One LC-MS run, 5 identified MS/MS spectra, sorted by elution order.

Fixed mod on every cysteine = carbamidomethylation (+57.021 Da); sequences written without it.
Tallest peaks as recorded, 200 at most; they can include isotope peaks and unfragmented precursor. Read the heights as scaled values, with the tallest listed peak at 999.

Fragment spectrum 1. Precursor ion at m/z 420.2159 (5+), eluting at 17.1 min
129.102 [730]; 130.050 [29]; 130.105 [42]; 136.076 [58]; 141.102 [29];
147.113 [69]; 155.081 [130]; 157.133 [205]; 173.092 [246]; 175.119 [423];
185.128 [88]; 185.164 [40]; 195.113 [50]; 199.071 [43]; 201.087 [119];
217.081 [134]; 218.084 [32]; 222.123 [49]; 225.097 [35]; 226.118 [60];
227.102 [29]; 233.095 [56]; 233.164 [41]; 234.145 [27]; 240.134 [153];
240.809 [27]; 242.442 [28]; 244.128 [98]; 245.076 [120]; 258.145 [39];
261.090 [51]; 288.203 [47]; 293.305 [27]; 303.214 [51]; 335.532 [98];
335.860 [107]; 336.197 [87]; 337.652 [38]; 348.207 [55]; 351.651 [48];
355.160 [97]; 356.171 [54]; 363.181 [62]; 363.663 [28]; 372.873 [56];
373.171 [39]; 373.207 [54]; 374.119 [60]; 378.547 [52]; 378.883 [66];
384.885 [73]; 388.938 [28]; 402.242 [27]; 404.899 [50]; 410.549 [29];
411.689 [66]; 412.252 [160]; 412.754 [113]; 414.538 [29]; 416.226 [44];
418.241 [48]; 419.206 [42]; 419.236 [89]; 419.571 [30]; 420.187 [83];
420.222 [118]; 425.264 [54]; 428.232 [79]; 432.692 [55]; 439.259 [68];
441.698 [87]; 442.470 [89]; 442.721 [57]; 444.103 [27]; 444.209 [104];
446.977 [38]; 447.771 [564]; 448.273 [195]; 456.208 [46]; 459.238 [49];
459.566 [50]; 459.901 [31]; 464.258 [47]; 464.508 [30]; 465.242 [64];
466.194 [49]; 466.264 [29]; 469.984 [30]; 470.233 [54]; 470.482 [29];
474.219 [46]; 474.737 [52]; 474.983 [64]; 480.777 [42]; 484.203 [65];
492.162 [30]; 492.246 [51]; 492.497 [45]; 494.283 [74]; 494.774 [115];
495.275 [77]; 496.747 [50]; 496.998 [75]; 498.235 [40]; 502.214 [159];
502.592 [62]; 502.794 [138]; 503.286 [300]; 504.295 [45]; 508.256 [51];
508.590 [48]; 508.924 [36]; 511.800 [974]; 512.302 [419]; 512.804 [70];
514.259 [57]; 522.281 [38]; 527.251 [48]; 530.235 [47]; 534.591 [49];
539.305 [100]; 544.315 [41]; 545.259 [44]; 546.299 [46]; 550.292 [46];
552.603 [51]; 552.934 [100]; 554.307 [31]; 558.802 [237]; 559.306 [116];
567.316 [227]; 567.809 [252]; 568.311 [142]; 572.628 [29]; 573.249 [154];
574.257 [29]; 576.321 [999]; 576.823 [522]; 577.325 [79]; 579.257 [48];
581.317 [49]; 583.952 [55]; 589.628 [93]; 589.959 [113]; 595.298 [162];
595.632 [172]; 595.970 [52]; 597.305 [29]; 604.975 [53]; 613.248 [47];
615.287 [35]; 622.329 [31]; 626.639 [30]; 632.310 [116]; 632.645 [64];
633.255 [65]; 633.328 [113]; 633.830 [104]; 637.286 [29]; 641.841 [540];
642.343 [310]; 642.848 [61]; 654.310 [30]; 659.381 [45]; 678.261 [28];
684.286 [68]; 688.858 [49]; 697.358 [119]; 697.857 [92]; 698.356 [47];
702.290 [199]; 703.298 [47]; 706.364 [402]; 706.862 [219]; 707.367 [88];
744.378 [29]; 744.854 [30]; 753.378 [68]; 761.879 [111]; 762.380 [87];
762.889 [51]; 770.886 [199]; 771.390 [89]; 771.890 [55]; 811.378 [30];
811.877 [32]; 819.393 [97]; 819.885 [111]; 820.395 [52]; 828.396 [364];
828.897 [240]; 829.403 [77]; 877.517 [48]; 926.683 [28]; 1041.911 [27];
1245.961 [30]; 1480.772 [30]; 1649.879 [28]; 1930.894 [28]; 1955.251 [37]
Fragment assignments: 576.321 y9²⁺, 511.800 y8²⁺, 447.771 y7²⁺, 641.841 y10²⁺, 576.823 y9²⁺+i, 175.119 y1, 512.302 y8²⁺+i, 706.364 y11²⁺, 828.396 y13²⁺, 642.343 y10²⁺+i, 503.286 y8-NH3²⁺, 567.809 y9-NH3²⁺, 173.092 internal AE-CO, 828.897 y13²⁺+i, 567.316 y9-H2O²⁺, 706.862 y11²⁺+i, 157.133 a2, 770.886 y12²⁺, 448.273 y7²⁺+i, 595.632 y14³⁺+i, 595.298 y14³⁺, 412.252 y6²⁺, 502.214 internal EKDE, 240.134 internal EK-H2O, 568.311 y9-NH3²⁺+i, 217.081 internal DE-CO, 245.076 internal DE, 201.087 internal AE, 697.358 y11-H2O²⁺, 412.754 y6²⁺+i, 633.328 y10-NH3²⁺, 819.885 y13-NH3²⁺, 761.879 y12-H2O²⁺, 444.209 internal AEKD, 633.830 y10-NH3²⁺+i, 552.934 y13³⁺+i, 539.305 y4, 244.128 internal KD, 355.160 internal EKD-H2O, 819.393 y13-H2O²⁺, 697.857 y11-H2O²⁺+i, 771.390 y12²⁺+i, 185.128 b2, 707.367 y11²⁺+2i, 762.380 y12-H2O²⁺+i, 428.232 y10³⁺, 577.325 y9²⁺+2i, 829.403 y13²⁺+2i, 512.804 y8²⁺+2i, 439.259 y7-NH3²⁺, 642.848 y10²⁺+2i, 374.119 internal DEE, 514.259 y12³⁺, 233.095 internal EM-CO, 771.890 y12²⁺+2i, 348.207 y5²⁺, 425.264 y3, 820.395 y13-NH3²⁺+i, 595.970 y14³⁺+2i, 261.090 internal EM, 552.603 y13³⁺, 877.517 y7-NH3, 288.203 y2, 698.356 y11-H2O²⁺+2i, 373.171 internal EKD, 258.145 internal EK, 522.281 y4-NH3, 218.084 internal DE-CO+i
Candidates:
  LAEKDEEMEQAKRNHLR [99%]
Monoisotopic mass: 2096.0433 Da

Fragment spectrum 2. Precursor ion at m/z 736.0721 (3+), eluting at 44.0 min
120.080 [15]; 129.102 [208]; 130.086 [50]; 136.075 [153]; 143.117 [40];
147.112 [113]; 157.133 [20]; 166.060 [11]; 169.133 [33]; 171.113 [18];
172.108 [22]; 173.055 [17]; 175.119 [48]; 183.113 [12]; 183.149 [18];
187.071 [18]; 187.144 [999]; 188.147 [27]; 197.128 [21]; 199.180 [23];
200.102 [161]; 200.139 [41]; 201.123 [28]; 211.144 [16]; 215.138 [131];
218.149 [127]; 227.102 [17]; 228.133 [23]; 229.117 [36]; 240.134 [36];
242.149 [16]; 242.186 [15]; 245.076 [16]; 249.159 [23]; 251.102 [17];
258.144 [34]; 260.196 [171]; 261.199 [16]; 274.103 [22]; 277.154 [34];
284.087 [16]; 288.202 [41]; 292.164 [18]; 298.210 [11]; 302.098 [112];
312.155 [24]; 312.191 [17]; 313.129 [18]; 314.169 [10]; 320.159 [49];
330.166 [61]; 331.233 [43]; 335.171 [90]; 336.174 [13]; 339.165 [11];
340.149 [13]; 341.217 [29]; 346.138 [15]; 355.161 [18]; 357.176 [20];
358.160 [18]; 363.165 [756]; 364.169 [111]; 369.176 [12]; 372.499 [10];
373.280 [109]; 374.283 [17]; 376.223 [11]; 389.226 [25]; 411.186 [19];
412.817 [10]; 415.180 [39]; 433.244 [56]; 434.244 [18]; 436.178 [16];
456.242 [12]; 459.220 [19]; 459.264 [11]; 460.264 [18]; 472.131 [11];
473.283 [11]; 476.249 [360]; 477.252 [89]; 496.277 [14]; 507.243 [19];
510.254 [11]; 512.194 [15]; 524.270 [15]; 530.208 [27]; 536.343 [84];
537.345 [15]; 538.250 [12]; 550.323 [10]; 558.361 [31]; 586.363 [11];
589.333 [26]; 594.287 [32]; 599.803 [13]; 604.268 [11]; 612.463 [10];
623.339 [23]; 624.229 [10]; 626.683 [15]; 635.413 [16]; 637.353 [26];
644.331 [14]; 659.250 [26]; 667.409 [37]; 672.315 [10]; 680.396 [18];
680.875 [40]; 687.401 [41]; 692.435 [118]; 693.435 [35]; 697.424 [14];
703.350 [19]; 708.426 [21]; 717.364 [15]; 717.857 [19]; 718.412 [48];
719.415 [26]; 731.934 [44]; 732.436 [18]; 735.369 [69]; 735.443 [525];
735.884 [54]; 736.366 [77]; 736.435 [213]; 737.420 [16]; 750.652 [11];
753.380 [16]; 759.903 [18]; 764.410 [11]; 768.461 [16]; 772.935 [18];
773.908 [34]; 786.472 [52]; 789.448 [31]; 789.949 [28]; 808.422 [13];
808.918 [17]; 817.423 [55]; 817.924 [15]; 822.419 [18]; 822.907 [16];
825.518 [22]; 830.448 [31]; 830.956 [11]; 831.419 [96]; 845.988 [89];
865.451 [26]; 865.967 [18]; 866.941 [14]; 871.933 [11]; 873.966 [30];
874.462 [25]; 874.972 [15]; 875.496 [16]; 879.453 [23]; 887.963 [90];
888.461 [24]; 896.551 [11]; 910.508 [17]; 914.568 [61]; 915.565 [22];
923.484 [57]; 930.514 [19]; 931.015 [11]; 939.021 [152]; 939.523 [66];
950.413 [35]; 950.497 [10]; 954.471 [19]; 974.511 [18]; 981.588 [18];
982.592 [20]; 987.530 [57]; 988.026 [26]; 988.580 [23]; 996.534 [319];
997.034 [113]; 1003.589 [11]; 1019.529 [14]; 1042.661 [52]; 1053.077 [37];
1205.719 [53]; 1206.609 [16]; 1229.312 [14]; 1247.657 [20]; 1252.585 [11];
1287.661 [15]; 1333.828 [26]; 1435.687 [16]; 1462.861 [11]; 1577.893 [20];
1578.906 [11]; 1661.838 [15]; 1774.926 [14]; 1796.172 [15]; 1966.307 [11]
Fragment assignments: 187.144 a2, 996.534 y17²⁺, 129.102 y1-H2O, 136.075 imm(Y), 939.021 y16²⁺, 215.138 b2, 218.149 y2, 997.034 y17²⁺+i, 147.112 y1, 302.098 internal DGE, 845.988 y14²⁺, 939.523 y16²⁺+i, 914.568 y8, 330.166 b3, 987.530 y17-H2O²⁺, 1205.719 y10, 1042.661 y9, 786.472 y7, 130.086 y1-NH3, 731.934 y12²⁺, 331.233 y3, 687.401 y6, 200.139 y2-H2O, 415.180 internal LDGE, 1053.077 y18²⁺, 667.409 y11²⁺, 240.134 internal EK-H2O, 229.117 internal LD, 258.144 internal EK, 789.448 y13²⁺, 558.361 y5, 341.217 internal NLI, 789.949 y13²⁺+i, 201.123 y2-NH3, 188.147 a2+i, 1333.828 y11, 988.026 y17-H2O²⁺+i, 312.155 b3-H2O, 228.133 internal NL, 915.565 y8+i, 197.128 b2-H2O, 1577.893 y13, 357.176 internal ENL, 930.514 y16-NH3²⁺, 732.436 y12²⁺+i, 292.164 internal KY, 358.160 internal ELD, 187.071 internal GE, 910.508 y15²⁺, 173.055 internal DG, 245.076 internal DE, 768.461 y7-H2O, 284.087 internal DGE-H2O, 340.149 internal ELD-H2O, 369.176 b4-H2O, 456.242 internal VENL, 1578.906 y13+i, 1462.861 y12, 339.165 internal ENL-H2O, 896.551 y8-H2O, 298.210 internal LIA, 931.015 y16-NH3²⁺+i
Candidates:
  TLDGELDEKYKKVENLIAK [99%]
Monoisotopic mass: 2205.1893 Da

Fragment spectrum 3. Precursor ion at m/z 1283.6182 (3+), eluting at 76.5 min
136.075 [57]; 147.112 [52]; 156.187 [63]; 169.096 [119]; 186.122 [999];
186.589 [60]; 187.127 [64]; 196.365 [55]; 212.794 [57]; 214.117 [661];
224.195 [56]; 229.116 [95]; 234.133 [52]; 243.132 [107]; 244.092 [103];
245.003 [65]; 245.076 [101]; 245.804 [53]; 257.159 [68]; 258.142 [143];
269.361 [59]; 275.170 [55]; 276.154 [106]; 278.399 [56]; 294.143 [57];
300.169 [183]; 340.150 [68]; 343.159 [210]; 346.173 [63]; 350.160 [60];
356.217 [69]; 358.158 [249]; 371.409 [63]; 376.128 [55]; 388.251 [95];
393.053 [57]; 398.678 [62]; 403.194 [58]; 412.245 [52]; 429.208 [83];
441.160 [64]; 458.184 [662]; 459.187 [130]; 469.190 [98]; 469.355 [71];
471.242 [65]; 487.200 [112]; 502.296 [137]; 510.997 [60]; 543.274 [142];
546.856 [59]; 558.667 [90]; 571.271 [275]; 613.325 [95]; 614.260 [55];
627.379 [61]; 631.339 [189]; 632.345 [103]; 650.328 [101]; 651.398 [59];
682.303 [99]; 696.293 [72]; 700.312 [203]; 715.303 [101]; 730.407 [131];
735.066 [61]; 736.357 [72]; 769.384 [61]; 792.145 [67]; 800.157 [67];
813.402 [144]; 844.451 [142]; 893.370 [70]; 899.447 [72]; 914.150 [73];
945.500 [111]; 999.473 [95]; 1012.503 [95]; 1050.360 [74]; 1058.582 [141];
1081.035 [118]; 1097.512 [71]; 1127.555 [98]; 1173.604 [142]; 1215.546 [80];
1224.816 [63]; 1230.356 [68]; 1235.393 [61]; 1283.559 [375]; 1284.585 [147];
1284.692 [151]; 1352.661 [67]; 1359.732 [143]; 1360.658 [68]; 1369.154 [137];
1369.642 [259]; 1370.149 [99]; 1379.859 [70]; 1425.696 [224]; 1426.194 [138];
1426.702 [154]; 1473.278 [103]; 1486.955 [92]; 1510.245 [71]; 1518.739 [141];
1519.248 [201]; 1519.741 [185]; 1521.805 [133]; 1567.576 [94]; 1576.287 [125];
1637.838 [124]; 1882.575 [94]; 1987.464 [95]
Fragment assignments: 186.122 a2, 458.184 b4, 214.117 b2, 571.271 b5, 358.158 internal EDI, 1425.696 y25²⁺, 343.159 b3, 700.312 b6, 1519.248 y26²⁺+i, 631.339 y5, 1519.741 y26²⁺+2i, 300.169 internal LW, 1426.702 y25²⁺+2i, 813.402 b7, 258.142 y2-NH3, 543.274 a5, 844.451 y7, 1173.604 y10, 1058.582 y9, 1518.739 y26²⁺, 1426.194 y25²⁺+i, 1369.154 y24²⁺, 502.296 y4, 1521.805 y13, 730.407 y6, 459.187 b4+i, 487.200 internal EDIE, 945.500 y8, 243.132 internal IE, 244.092 internal Q(+0.98)N, 632.345 y5+i, 245.076 internal ED, 682.303 b6-H2O, 999.473 b8, 388.251 y3, 229.116 internal VE, 356.217 internal IEL, 257.159 y2-H2O, 340.150 internal EDI-H2O, 1360.658 y24-NH3²⁺, 471.242 internal DIEL, 187.127 a2+i, 441.160 b4-NH3, 136.075 imm(Y), 275.170 y2, 147.112 y1
Candidates:
  NVEDIELWLYEVEGHLASDDYGKDLTNVQ(+0.98)NLQK [95%]
Monoisotopic mass: 3847.8428 Da

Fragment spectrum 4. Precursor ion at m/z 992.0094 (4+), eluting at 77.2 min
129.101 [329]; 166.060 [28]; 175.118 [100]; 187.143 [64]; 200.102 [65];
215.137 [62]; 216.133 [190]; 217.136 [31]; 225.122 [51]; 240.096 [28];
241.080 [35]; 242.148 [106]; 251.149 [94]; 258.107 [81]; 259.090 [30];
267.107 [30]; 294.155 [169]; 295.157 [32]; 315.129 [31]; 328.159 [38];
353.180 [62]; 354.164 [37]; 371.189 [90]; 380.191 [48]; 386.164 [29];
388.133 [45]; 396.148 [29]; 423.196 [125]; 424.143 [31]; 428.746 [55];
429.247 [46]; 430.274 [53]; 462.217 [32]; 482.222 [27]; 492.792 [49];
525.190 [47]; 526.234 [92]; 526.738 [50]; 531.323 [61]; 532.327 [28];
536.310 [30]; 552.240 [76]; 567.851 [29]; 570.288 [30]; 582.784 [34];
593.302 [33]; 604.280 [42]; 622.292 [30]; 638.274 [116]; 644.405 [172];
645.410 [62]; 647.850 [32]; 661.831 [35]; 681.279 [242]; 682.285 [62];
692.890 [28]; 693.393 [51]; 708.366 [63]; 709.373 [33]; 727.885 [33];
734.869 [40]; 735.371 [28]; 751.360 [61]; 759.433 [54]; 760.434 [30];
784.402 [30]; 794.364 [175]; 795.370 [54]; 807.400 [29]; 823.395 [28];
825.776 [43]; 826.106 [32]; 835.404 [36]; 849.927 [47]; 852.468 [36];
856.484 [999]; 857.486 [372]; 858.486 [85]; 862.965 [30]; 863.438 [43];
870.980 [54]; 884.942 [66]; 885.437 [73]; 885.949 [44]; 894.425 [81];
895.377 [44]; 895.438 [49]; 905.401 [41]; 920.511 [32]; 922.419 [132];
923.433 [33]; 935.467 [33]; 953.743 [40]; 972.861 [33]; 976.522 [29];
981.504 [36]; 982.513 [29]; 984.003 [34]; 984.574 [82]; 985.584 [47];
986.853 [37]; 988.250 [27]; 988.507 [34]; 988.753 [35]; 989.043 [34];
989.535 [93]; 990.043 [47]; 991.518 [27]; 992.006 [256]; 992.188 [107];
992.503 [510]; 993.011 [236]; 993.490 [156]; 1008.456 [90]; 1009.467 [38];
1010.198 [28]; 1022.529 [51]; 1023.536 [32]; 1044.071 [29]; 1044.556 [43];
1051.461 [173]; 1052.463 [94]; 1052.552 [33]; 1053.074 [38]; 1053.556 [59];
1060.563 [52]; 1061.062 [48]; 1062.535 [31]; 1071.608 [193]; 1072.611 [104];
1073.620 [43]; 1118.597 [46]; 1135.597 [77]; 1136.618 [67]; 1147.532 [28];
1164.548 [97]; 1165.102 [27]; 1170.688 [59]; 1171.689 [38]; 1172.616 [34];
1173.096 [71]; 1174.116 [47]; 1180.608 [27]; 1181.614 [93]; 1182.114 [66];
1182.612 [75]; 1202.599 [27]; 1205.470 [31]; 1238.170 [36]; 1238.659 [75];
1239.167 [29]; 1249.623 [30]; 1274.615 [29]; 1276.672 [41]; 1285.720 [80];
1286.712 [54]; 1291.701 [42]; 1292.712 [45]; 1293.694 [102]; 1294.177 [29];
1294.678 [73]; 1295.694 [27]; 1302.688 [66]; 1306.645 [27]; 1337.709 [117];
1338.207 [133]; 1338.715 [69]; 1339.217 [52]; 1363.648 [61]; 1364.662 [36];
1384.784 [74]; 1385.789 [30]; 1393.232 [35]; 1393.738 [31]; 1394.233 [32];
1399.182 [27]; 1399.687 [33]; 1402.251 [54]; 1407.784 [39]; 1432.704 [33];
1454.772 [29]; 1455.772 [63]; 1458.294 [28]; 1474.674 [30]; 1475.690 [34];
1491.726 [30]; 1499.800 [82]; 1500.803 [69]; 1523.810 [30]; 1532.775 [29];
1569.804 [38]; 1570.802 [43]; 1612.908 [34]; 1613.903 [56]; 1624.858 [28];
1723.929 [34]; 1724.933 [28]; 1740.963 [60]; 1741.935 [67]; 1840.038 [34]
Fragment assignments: 856.484 y8, 857.486 y8+i, 992.006 precursor⁴⁺, 1071.608 y10, 644.405 y6, 1338.207 y24²⁺+i, 922.419 b15-NH3²⁺, 1337.709 y24²⁺, 1072.611 y10+i, 1293.694 y23-NH3²⁺, 175.118 y1, 1181.614 y21²⁺, 371.189 internal EIQ, 858.486 y8+2i, 984.574 y9, 1499.800 y14, 1285.720 y12, 1182.612 y21²⁺+2i, 1384.784 y13, 1173.096 y21-NH3²⁺, 1338.715 y24²⁺+2i, 1500.803 y14+i, 1182.114 y21²⁺+i, 353.180 internal EIQ-H2O, 645.410 y6+i, 531.323 y5, 1740.963 y16, 1170.688 y11, 1613.903 y15+i, 428.746 y8²⁺, 759.433 y7, 870.980 y16²⁺, 430.274 y4, 1339.217 y24²⁺+3i, 492.792 y9²⁺, 525.190 internal HEEE, 985.584 y9+i, 429.247 y8²⁺+i, 388.133 internal EEE, 1044.556 y19-NH3²⁺, 1073.620 y10+2i, 825.776 y22³⁺, 1171.689 y11+i, 1053.074 y19²⁺, 328.159 internal QAQ, 1238.170 y22²⁺, 1393.232 y25-NH3²⁺, 1723.929 y16-NH3, 1172.616 y21-H2O²⁺, 1840.038 y17, 989.043 y18²⁺, 1612.908 y15, 826.106 y22³⁺+i, 1394.233 y25-NH3²⁺+2i, 920.511 y17²⁺, 1393.738 y25-NH3²⁺+i, 536.310 y10²⁺, 760.434 y7+i, 1385.789 y13+i, 1044.071 y19-H2O²⁺, 386.164 internal QEQ, 396.148 internal HEE, 1458.294 y26²⁺, 692.890 y13²⁺, 1724.933 y16-NH3+i, 532.327 y5+i
Candidates:
  (+42.01)-LHEEEIQELQAQIQEQHVQIDVDVSKPDLTAALR [98%]
Monoisotopic mass: 3964.0178 Da

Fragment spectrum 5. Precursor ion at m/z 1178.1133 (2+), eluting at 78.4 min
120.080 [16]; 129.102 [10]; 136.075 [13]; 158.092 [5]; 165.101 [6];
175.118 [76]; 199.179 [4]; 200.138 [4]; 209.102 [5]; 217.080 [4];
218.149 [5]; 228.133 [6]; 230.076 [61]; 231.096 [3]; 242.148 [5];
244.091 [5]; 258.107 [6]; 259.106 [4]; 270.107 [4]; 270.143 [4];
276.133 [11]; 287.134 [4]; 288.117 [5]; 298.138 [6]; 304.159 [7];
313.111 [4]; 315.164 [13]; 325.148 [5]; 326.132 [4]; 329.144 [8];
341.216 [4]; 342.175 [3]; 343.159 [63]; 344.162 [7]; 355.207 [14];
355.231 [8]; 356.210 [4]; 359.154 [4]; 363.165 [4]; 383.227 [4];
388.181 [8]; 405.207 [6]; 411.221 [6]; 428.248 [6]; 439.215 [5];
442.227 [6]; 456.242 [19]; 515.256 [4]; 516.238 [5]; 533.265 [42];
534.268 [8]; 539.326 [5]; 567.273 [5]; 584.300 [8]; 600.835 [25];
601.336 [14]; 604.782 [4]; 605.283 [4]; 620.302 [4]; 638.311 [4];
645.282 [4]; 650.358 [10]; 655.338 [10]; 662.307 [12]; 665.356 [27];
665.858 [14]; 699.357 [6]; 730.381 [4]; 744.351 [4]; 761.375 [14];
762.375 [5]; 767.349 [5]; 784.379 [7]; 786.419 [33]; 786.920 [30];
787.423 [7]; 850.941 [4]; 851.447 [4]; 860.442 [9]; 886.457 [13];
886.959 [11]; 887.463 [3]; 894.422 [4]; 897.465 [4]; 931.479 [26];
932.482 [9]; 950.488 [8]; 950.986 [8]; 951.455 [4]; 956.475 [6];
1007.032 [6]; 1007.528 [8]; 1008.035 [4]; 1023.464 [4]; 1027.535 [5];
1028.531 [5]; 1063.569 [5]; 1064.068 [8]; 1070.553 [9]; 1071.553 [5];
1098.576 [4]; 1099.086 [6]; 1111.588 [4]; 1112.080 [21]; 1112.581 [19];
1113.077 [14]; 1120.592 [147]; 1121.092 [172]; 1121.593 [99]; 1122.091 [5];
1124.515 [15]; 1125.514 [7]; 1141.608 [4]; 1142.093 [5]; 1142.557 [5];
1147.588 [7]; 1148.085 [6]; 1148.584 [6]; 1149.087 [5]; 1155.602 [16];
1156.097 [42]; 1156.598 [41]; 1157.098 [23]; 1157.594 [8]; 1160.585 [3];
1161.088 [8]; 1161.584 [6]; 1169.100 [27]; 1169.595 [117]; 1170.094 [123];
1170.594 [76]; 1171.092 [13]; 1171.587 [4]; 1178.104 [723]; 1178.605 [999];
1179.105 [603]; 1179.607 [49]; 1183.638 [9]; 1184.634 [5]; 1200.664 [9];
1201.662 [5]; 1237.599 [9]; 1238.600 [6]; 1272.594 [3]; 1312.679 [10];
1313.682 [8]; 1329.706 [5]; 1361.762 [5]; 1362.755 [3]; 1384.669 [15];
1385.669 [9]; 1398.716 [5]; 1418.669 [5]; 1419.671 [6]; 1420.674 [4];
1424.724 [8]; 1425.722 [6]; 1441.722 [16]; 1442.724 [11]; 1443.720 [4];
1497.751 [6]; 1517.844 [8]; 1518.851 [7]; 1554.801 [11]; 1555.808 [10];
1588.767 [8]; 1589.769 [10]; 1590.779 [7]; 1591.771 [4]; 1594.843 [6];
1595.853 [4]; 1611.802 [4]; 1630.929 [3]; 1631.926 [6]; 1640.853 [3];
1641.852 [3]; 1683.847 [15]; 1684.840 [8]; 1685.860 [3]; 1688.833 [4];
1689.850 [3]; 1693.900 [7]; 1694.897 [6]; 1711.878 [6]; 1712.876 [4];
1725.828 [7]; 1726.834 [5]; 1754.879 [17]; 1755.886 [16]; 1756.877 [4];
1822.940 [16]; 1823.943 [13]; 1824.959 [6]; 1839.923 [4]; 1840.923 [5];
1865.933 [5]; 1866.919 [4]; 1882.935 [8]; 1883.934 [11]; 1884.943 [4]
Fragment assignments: 1178.605 precursor²⁺+i, 1178.104 precursor²⁺, 1179.105 precursor²⁺+2i, 1121.092 y19²⁺+i, 1120.592 y19²⁺, 1170.094 precursor-NH3²⁺+i, 1169.595 precursor-NH3²⁺, 1121.593 y19²⁺+2i, 1170.594 precursor-NH3²⁺+2i, 175.118 y1, 343.159 b3, 230.076 b2, 1179.607 precursor²⁺+3i, 533.265 y4, 786.419 y13²⁺, 786.920 y13²⁺+i, 665.356 y11²⁺, 1169.100 precursor-H2O²⁺, 931.479 y8, 600.835 y10²⁺, 1112.080 y19-NH3²⁺, 456.242 b4, 1112.581 y19-NH3²⁺+i, 1754.879 y15-NH3, 1441.722 y12-NH3, 1755.886 y15-NH3+i, 1822.940 b16, 1683.847 y14-NH3, 601.336 y10²⁺+i, 761.375 y6, 1113.077 y19-NH3²⁺+2i, 665.858 y11²⁺+i, 315.164 a3, 1823.943 b16+i, 886.457 y15²⁺, 1171.092 precursor-NH3²⁺+3i, 662.307 y5, 1883.934 y16-NH3+i, 1554.801 y13-NH3, 1442.724 y12-NH3+i, 886.959 y15²⁺+i, 1312.679 y11-NH3, 1555.808 y13-NH3+i, 655.338 b6, 1070.553 y9-NH3, 860.442 y7, 1200.664 y10, 1183.638 y10-NH3, 932.482 y8+i, 950.986 y16²⁺+i, 534.268 y4+i, 388.181 y3-NH3, 329.144 internal QAE, 1424.724 b12, 1684.840 y14-NH3+i, 1007.528 y17²⁺+i, 1064.068 y18²⁺+i, 355.231 internal LLQ, 584.300 b5, 950.488 y16²⁺, 1313.682 y11-NH3+i, 1882.935 y16-NH3, 344.162 b3+i, 784.379 b7, 1693.900 b15, 787.423 y13²⁺+2i, 304.159 y2, 405.207 y3, 428.248 a4, 228.133 internal NL, 1824.959 b16+2i, 1425.722 b12+i, 1007.032 y17²⁺, 1594.843 b14, 1694.897 b15+i, 258.107 internal EQ, 442.227 internal LQAE, 1201.662 y10+i, 439.215 b4-NH3, 516.238 y4-NH3, 325.148 b3-H2O, 1122.091 y19²⁺+3i, 242.148 internal LQ, 1063.569 y18²⁺, 762.375 y6+i, 1071.553 y9-NH3+i, 1329.706 y11, 158.092 y1-NH3, 767.349 b7-NH3, 1184.634 y10-NH3+i, 567.273 b5-NH3, 1595.853 b14+i, 515.256 y4-H2O, 1884.943 y16-NH3+2i, 638.311 b6-NH3, 645.282 y5-NH3, 287.134 y2-NH3, 200.138 internal NL-CO, 1443.720 y12-NH3+2i, 326.132 b3-NH3, 1111.588 y19-H2O²⁺, 359.154 internal EQT, 850.941 y14²⁺, 1008.035 y17²⁺+2i, 897.465 b8, 1756.877 y15-NH3+2i, 341.216 internal NLL, 851.447 y14²⁺+i, 744.351 y6-NH3, 231.096 internal TE, 887.463 y15²⁺+2i
Candidates:
  N(+0.98)NLLQAELEELRAVVEQTER [85%]
  NN(+0.98)LLQAELEELRAVVEQTER [10%]
Same sequence; the site is what is uncertain.
Monoisotopic mass: 2354.2078 Da

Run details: Sample origin: Homo sapiens. Sample conditions: clinical group: histologically normal; time: fetal; material: heart; extract: basic reversed-phase peptide fractionation; method: basic reversed-phase fractionation, LTQ Orbitrap Elite; fraction: 04. Digestion protease: trypsin. Dissociation method: HCD.